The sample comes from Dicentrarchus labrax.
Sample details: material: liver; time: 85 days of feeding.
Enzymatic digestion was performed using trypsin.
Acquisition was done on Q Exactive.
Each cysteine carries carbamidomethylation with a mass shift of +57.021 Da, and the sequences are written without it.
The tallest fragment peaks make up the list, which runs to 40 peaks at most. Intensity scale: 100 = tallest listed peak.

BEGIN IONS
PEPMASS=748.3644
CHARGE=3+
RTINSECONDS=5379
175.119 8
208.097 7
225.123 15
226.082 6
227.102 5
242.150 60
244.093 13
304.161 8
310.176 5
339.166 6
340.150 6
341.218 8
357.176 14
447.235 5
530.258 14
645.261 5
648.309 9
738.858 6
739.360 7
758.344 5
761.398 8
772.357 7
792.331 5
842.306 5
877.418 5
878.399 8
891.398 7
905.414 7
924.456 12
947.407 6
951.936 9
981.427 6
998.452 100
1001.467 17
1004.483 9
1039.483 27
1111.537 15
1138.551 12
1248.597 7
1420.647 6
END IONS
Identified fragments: 175.119 = y1; 225.123 = b2-NH3; 226.082 = internal EN-H2O; 227.102 = internal PE; 242.150 = b2; 244.093 = internal EN; 304.161 = y2; 341.218 = b3; 530.258 = y4; 772.357 = y6; 878.399 = y15²⁺; 951.936 = y16²⁺; 981.427 = y8-NH3; 998.452 = y8; 1001.467 = y17²⁺; 1111.537 = y9; 1248.597 = y10; 1420.647 = y12
Putative peptide: LQVFSFTGDHLPENQPEER (99%)
Mods: none
Calculated monoisotopic mass: 2242.0655 Da
Mass error: +2.6 ppm
Backbone bonds with an ion: 11 of 18
Neutral mass: 2242.071 Da
Stretches of unproven order: L1-Q2, S5-T7, G8-D9, P12-E13, N14-Q15, P16-E17